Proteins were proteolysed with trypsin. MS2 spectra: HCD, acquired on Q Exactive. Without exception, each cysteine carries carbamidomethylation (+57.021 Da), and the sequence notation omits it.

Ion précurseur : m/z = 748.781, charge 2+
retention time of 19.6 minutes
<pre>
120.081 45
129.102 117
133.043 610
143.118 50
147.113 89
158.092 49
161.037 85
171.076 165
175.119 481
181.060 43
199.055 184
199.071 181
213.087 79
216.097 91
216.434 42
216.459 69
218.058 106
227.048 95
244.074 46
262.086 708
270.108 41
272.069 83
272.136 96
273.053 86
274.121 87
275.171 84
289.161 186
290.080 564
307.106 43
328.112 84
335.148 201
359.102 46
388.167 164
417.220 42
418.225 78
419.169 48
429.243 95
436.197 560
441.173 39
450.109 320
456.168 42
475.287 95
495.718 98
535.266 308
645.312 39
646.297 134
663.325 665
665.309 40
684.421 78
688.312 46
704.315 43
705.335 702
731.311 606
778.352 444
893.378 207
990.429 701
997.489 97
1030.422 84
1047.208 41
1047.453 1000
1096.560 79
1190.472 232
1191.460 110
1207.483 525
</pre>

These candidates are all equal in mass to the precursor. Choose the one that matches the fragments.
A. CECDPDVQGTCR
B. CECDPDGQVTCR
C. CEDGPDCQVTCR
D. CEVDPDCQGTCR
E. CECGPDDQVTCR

Chosen: E (CECGPDDQVTCR).

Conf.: firm, 99%
Assignments: y1 175.12, y2 335.15, y3 436.20, y4 535.27, y5 663.33, y6 778.35, y7 893.38, y8 990.43, y8(2+) 495.72, y9 1047.45, y10 1207.48, b2 290.08, b3 450.11, y1-NH3 158.09, y3-NH3 419.17, y5-H2O 645.31, y5-NH3 646.30, y9-NH3 1030.42, b2-H2O 272.07, a1 133.04, a2 262.09, internal-PD 213.09, internal-CG 218.06, internal-GPD 270.11, internal-PDD 328.11